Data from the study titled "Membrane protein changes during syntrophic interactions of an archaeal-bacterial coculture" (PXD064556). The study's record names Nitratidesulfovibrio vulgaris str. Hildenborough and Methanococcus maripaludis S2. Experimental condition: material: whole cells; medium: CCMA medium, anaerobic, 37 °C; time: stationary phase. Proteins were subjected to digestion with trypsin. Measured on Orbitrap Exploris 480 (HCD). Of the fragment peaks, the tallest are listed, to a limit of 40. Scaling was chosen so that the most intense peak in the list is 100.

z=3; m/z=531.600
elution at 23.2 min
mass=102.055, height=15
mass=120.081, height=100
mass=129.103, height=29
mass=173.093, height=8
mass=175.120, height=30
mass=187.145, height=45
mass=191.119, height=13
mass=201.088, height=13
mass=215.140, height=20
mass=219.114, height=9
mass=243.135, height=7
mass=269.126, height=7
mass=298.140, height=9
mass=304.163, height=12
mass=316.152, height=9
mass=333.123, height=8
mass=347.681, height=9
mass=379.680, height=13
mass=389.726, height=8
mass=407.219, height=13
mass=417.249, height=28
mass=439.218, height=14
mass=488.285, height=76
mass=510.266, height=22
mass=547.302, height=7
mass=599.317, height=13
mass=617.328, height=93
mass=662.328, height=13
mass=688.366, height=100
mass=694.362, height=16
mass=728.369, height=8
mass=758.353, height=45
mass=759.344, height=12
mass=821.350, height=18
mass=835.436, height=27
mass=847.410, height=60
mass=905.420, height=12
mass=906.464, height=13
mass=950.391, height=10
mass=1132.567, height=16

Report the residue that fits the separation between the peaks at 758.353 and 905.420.
A gap of 147.067 fits phenylalanine (F), residue mass 147.068.

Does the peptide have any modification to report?
Yes. To be listed: oxidation on M1.

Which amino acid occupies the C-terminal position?
Arginine, symbol R.

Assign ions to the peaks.
175.120 (y1 +R), 304.163 (y2 +E), 417.249 (y3 +L), 488.285 (y4 +A), 617.328 (y5 +E), 688.366 (y6 +A), 835.436 (y7 +F), 906.464 (y8 +A), 1132.567 (y10 +PE), 333.123 (b3 +M(ox)GQ), 758.353 (b7), 379.680 (b7^2), 905.420 (b8 +F), 599.317 (y5-H2O), 269.126 (b3-CH4SO), 510.266 (prec-CH4SO^3), 173.093 (int. EA-CO), 191.119 (int. AF-CO), 201.088 (int. EA), 215.140 (int. LE-CO), 219.114 (int. AF), 243.135 (int. LE), 298.140 (int. PEA), 102.055 (imm. E), 120.081 (imm. F)

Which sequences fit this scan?
M(ox)GQKPEAFAEALER (high, 99%)

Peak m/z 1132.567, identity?
m/z 1132.567 is identified as y10, representing the last 10 residues (PEAFAEALER), charge 1+.